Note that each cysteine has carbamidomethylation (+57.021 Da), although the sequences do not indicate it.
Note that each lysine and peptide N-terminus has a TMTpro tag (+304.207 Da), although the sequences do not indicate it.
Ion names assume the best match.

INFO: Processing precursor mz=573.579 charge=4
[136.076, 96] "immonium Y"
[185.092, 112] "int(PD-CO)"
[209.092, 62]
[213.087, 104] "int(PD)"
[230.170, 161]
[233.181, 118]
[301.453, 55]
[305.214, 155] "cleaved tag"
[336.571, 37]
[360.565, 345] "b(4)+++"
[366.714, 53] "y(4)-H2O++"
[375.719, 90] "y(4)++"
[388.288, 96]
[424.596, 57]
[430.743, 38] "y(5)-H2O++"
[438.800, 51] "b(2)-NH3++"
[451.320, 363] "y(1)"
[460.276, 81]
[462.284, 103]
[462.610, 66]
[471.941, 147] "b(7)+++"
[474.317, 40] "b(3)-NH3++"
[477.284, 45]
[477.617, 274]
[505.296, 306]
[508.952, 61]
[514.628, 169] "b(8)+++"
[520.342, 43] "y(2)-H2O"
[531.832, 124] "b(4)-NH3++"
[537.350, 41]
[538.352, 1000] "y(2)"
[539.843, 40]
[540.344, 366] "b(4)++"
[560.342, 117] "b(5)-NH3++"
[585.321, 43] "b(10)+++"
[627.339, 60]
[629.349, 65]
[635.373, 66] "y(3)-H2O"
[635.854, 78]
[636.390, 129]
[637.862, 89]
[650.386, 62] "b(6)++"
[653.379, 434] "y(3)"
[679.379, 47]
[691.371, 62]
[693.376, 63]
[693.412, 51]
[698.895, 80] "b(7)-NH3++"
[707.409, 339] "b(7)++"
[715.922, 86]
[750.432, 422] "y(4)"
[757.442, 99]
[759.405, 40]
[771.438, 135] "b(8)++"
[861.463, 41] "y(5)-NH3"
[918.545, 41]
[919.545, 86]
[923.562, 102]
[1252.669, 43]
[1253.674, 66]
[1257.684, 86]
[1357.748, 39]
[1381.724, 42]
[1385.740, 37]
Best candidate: RKADGYNQPDSK
Estimated probability: 99%
Modifications: only the fixed ones
Molecular formula: C81[13C]21H166N22[15N]6O30
Share of listed intensity explained: 63%
Bond coverage: 7 of 11
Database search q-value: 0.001
From protein: Heterogeneous nuclear ribonucleoprotein Q (Hnrnpr, Q8VHM5)
Protein positions: 572-583
Organism: Mus musculus
Observed mass: 2290.287 Da
Stretches of unproven order: R1-D4, G5-Y6

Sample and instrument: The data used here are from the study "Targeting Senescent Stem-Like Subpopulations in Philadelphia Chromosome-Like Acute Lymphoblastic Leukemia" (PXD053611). The sample analysed here came from Mus musculus. Cells were lysed, digested, desalted and labelled with TMT16, then pooled. The pool was separated by high-pH HPLC into 40 fractions concatenated to 20. Phosphopeptides were enriched with TiO2 and analysed on a Q Exactive HF. Recorded for this sample: run type: fraction series; material: leukemia cells from xenograft; health: CRLF2-rearranged Ph-like B-cell acute lymphoblastic leukemia; treatment: ruxolitinib in vivo; extract: TiO2 phosphopeptide enrichment; mixed channels: ruxolitinib 0, 3, 7, 28, 56 days in two xenograft models; fraction: 19. Digestion was done with trypsin. MS/MS on Q Exactive HF, fragmentation by HCD.